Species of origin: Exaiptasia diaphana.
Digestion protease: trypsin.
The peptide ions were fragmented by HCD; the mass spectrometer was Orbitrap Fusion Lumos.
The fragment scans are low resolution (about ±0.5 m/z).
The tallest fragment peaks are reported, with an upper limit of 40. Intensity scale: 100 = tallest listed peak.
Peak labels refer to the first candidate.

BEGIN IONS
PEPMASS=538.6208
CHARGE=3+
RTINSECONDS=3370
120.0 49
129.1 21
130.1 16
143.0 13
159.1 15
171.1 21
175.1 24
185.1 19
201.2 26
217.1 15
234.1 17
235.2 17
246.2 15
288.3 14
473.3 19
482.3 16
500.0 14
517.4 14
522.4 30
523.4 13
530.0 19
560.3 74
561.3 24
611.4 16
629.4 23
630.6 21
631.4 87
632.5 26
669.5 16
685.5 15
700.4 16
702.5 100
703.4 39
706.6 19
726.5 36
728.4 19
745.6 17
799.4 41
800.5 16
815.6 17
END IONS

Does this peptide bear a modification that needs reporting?
Negative.

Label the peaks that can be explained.
y1 175.1, y2 246.2, y4 473.3, y5 560.3, y6 631.4, y7 702.5, y8 815.6, b2 171.1, b7 728.4, b8 799.4, a7 700.4, y5 13C 561.3, y6 13C 632.5, y7 13C 703.4, b8 13C 800.5

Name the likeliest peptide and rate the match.
VAVEEAEALAASNLAR 99%